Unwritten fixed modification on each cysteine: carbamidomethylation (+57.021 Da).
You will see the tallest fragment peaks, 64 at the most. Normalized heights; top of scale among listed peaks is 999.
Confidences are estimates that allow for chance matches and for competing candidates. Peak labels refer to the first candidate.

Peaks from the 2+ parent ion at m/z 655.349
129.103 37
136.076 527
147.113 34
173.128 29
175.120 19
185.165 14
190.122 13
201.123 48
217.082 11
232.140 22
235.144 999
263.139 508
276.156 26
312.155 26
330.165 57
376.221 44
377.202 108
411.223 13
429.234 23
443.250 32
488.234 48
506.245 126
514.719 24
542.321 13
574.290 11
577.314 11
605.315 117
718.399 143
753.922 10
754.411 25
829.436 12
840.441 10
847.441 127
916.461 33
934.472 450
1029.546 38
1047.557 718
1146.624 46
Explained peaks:
  147.113 y1+ +K
  276.156 y2+ +E
  377.202 y3+ +T
  506.245 y4+ +E
  605.315 y5+ +V
  718.399 y6+ +L
  847.441 y7+ +E
  934.472 y8+ +S
  1047.557 y9+ +L
  1146.624 y10+ +V
  263.139 b2+ +YV
  376.221 b3+ +L
  129.103 y1-H2O+
  488.234 y4-H2O+
  829.436 y7-H2O+
  916.461 y8-H2O+
  1029.546 y9-H2O+
  574.290 b5-H2O+
  235.144 a2+
  173.128 int LS-CO
  201.123 int LS
  217.082 int SE
  312.155 int LSE-H2O
  330.165 int LSE
  429.234 int VLSE
  443.250 int LSEL
  136.076 Imm-Y
Best match: YVLSELVETEK - very high, 99%
Modified residues: none
Measured neutral mass: 1308.683 Da

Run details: Species sampled: Homo sapiens. Fragmentation: HCD.